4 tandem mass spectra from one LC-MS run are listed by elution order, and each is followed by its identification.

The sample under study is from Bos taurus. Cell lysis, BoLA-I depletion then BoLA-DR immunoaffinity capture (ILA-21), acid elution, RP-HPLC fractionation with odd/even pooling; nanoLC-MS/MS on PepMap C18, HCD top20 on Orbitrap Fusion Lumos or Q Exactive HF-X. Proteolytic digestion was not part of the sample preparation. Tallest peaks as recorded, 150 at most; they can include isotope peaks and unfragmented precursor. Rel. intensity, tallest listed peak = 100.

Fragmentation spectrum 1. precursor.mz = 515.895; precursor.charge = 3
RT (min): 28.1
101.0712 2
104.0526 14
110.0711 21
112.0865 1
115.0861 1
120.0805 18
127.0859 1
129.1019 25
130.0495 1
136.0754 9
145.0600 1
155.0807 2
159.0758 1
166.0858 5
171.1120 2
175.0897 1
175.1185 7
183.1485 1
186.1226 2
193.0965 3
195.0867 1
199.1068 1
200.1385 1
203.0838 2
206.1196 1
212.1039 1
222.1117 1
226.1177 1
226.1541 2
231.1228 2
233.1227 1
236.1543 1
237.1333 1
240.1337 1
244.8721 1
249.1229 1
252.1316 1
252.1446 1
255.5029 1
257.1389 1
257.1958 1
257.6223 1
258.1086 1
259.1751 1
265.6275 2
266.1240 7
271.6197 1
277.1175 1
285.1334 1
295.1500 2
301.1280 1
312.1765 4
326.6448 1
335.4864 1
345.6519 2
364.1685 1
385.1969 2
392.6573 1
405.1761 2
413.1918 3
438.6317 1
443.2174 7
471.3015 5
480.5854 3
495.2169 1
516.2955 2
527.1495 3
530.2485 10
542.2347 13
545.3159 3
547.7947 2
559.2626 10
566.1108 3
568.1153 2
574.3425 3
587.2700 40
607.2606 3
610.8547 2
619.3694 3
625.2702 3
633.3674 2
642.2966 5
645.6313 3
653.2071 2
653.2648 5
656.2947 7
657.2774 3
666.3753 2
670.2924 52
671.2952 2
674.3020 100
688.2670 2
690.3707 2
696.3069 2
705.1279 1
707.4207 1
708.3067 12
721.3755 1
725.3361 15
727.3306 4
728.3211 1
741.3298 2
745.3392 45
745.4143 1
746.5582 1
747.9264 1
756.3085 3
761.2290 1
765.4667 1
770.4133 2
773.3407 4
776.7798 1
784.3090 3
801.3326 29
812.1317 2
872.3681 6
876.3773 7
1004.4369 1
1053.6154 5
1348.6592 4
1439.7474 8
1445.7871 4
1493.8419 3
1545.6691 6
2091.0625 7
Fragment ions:
674.3020: y(6)
670.2924: b(6)
745.3392: y(7)
587.2700: y(5)
801.3326: b(7)
110.0711: H immonium
120.0805: F immonium
104.0526: M immonium
542.2347: b(5)
530.2485: y(4)
175.1185: y(1)
876.3773: y(8)
266.1240: b(3)
656.2947: y(6)-H2O
443.2174: y(3)
1545.6691: p
872.3681: b(8)
642.2966: a(6)
653.2648: b(6)-NH3
727.3306: y(7)-H2O
312.1765: y(2)
773.3407: p 2+
657.2774: y(6)-NH3
413.1918: b(4)
784.3090: b(7)-NH3
265.6275: y(4) 2+
101.0712: a(2)
385.1969: a(4)
671.2952: b(6) isotope
203.0838: internal MA
405.1761: internal FEQ
295.1500: y(2)-NH3
392.6573: b(7)-NH3 2+
195.0867: internal GH
364.1685: y(7)-H2O 2+
1004.4369: y(9)
159.0758: internal AS
145.0600: internal SG
112.0865: R-NH3 immonium
326.6448: b(6)-H2O 2+
277.1175: internal FE
249.1229: internal FE-CO
285.1334: y(5)-H2O 2+
175.0897: internal MA-CO
271.6197: b(5) 2+
222.1117: y(3) 2+
258.1086: internal EQ
Call: AGHFEQMASGSMHR - confident, 99%

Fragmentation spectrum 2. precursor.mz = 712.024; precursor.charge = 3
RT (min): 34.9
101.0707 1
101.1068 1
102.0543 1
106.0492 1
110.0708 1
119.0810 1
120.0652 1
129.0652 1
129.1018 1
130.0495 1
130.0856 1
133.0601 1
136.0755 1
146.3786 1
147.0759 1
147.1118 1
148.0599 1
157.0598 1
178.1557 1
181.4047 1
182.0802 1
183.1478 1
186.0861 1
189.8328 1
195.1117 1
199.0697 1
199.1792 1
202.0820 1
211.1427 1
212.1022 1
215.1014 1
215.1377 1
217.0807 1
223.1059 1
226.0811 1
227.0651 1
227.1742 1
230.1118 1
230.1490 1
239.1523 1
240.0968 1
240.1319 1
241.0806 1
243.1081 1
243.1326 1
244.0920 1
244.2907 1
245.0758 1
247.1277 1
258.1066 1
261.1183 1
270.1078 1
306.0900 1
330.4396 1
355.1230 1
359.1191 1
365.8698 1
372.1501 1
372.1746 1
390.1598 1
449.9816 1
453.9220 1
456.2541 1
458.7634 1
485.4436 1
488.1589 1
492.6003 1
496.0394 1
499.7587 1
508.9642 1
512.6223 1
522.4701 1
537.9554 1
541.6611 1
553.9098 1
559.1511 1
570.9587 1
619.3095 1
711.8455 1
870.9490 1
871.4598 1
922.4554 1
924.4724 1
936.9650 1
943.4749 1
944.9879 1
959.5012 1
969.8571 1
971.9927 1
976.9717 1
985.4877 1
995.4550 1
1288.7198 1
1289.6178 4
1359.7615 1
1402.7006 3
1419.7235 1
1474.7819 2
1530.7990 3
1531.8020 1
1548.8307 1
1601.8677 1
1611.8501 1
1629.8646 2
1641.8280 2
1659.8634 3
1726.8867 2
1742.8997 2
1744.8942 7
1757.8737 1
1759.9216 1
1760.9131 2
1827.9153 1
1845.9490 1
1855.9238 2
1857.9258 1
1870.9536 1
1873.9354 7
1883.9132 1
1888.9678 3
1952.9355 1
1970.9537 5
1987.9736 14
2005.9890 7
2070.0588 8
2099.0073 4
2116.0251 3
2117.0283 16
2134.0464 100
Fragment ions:
2134.0464: p
1987.9736: b(16)
1744.8942: b(14)
1873.9354: b(15)
1970.9537: b(16)-NH3
1289.6178: b(10)
1402.7006: b(11)
1530.7990: b(12)
1629.8646: b(13)
1855.9238: b(15)-H2O
1726.8867: b(14)-H2O
147.0759: y(1)
1611.8501: b(13)-H2O
1531.8020: b(12) isotope
1601.8677: a(13)
261.1183: y(2)
1845.9490: a(15)
244.0920: y(2)-NH3
130.0495: y(1)-NH3
959.5012: b(7)
101.0707: Q immonium
102.0543: a(1)
230.1118: a(2)
985.4877: b(16)-H2O 2+
372.1501: y(3)-H2O
390.1598: y(3)
240.0968: b(2)-H2O
488.1589: y(4)-NH3
359.1191: internal DEN
258.1066: b(2)
129.0652: y(1)-H2O
243.1081: y(2)-H2O
241.0806: b(2)-NH3
101.1068: K immonium
Call: EQERFIRQSDLKVDENQ - probable, 90%

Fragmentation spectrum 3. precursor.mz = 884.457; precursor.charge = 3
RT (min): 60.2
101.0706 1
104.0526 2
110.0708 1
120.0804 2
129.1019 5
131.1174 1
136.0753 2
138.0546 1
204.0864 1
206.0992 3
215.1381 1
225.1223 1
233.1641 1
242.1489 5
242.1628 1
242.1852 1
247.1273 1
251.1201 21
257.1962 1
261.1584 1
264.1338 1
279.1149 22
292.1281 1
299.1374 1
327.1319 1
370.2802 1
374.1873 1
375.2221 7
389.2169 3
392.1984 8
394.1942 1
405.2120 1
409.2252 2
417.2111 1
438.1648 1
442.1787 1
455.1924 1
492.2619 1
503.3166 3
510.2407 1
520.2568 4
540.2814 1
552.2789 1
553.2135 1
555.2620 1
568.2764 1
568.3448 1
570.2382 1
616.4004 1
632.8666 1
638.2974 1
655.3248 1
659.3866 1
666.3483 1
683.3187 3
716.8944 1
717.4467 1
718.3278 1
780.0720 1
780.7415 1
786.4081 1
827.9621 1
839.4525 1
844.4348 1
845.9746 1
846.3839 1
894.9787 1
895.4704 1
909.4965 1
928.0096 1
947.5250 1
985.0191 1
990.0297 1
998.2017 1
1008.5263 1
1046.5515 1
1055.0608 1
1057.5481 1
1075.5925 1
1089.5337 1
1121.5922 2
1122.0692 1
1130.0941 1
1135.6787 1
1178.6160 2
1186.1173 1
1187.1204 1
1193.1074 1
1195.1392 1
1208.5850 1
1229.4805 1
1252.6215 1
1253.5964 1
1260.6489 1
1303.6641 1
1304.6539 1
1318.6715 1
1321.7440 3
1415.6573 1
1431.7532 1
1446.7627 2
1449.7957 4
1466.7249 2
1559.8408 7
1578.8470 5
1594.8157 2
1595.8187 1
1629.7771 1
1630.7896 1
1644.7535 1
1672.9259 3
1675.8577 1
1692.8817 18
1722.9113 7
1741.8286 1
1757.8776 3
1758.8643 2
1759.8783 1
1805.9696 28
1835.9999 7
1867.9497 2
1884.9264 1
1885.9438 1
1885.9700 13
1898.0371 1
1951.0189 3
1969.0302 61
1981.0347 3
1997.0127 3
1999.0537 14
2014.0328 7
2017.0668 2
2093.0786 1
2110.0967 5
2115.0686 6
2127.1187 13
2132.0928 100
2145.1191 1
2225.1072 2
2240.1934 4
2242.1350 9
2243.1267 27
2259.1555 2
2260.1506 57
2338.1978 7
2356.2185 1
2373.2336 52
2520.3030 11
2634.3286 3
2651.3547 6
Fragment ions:
2132.0928: y(17)
1969.0302: y(16)
2260.1506: y(18)
2373.2336: y(19)
1805.9696: y(15)
2243.1267: y(18)-NH3
279.1149: b(2)
251.1201: a(2)
1692.8817: y(14)
2520.3030: y(20)
2242.1350: y(18)-H2O
392.1984: b(3)
375.2221: y(3)
2651.3547: p
2115.0686: y(17)-NH3
242.1489: internal LQ
1578.8470: y(13)
1449.7957: y(12)
520.2568: b(4)
1321.7440: y(11)
503.3166: y(4)
1951.0189: y(16)-H2O
683.3187: b(5)
389.2169: internal FLQ
120.0804: F immonium
136.0753: Y immonium
1178.6160: y(19)-NH3 2+
104.0526: M immonium
261.1584: internal FL
233.1641: internal FL-CO
2356.2185: y(19)-NH3
405.2120: internal LQY
1675.8577: y(14)-NH3
292.1281: internal QY
717.4467: y(6)
655.3248: a(5)
257.1962: internal KK
101.0706: Q immonium
1122.0692: y(18)-NH3 2+
242.1852: internal LK
370.2802: internal LKK
846.3839: b(6)
894.9787: y(15)-NH3 2+
264.1338: internal QY-CO
327.1319: internal YY
985.0191: y(16) 2+
455.1924: internal QYY
616.4004: y(5)
1187.1204: y(19) 2+
568.2764: internal LQYY
299.1374: internal YY-CO
492.2619: a(4)
1135.6787: y(9)
215.1381: internal TL
1260.6489: y(20) 2+
1057.5481: y(17)-H2O 2+
247.1273: y(2)
568.3448: y(9) 2+
374.1873: b(3)-H2O
716.8944: y(12)-NH3 2+
632.8666: y(10) 2+
552.2789: internal FLQY
Call: MFLQYYLNEQGERVYTLKKLD - confident, 99%

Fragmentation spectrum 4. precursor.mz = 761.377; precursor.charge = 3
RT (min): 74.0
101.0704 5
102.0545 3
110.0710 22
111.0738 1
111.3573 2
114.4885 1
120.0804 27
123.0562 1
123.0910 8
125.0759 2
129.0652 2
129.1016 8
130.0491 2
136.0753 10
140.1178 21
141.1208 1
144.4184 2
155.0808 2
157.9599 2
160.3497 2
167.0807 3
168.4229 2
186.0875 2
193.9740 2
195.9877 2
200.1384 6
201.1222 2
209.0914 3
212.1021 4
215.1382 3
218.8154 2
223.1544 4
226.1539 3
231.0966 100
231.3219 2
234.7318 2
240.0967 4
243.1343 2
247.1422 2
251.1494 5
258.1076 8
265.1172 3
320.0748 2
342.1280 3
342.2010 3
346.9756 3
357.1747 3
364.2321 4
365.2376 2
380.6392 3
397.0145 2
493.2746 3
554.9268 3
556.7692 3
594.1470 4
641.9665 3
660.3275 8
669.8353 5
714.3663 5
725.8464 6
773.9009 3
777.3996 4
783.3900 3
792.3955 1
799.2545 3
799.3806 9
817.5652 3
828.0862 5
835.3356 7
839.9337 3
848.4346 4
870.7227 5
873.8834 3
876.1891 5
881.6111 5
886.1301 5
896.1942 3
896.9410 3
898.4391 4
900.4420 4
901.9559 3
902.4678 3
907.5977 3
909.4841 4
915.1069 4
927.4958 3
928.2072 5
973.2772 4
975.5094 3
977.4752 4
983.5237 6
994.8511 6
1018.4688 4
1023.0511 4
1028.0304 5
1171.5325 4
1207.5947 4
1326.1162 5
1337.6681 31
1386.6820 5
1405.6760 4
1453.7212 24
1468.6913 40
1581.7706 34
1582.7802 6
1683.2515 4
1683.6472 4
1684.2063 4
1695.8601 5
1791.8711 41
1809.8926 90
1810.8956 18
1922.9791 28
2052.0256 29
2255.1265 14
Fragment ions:
231.0966: y(2)
1809.8926: b(15)
1791.8711: b(15)-H2O
1468.6913: b(12)
1581.7706: b(13)
1337.6681: b(11)
2052.0256: b(17)
1922.9791: b(16)
110.0710: H immonium
1810.8956: b(15) isotope
136.0753: Y immonium
660.3275: b(11)-H2O 2+
258.1076: b(2)
725.8464: b(12)-H2O 2+
1582.7802: b(13) isotope
101.0704: Q immonium
240.0967: b(2)-H2O
215.1382: internal LE-CO
896.9410: b(15)-NH3 2+
342.1280: y(3)-H2O
357.1747: b(3)
102.0545: a(1)
342.2010: internal ILD
243.1343: internal LE
111.0738: H immonium isotope
Call: EQVPHYRQALDMILDLEPD - probable, 90%